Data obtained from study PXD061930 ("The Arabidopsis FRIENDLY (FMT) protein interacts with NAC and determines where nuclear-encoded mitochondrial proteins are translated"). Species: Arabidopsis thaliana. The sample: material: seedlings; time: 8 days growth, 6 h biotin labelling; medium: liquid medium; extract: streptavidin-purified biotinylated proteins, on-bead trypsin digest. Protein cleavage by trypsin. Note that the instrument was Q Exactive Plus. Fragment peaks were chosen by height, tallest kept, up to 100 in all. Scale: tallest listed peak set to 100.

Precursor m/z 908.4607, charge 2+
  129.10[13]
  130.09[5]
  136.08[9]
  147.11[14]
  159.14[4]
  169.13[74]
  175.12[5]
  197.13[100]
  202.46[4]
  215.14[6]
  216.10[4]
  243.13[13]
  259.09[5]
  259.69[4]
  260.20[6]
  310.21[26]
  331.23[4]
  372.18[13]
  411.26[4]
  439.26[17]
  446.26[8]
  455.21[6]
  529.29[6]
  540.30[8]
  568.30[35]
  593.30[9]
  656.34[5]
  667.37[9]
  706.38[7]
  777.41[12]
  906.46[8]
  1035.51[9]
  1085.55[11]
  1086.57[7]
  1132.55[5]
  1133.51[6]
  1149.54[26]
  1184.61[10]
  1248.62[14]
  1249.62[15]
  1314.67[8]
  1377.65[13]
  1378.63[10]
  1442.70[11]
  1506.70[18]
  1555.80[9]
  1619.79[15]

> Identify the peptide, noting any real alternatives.
PVIEEVNEEALM[Oxidation]DAIK
Confidence: 90%

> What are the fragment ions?
b2+ = 197.13; a2+ = 169.13; b5+ = 568.30; y10+ = 1149.54; b3+ = 310.21; y13+ = 1506.70; b4+ = 439.26; y14+ = 1619.79; y11+ M+1 = 1249.62; y11+ = 1248.62; y1+ = 147.11; int IEE = 372.18; y12+ = 1377.65; int IE = 243.13; y1-H2O+ = 129.10; y7+ = 777.41; y13-CH4SO+ = 1442.70; y10-CH4SO+ = 1085.55; y11-CH4SO+ = 1184.61; y9+ = 1035.51; b6+ = 667.37; y5+ = 593.30; y4+ = 446.26; a5+ = 540.30; y8+ = 906.46; y6+ = 706.38; y2+ = 260.20; int IE-CO = 215.14; y1-NH3+ = 130.09; int EE = 259.09; a4+ = 411.26; y3+ = 331.23

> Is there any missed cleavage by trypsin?
Count: 0.

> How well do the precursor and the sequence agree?
The calculated value is m/z 908.4559, and the resulting error is +5.3 ppm.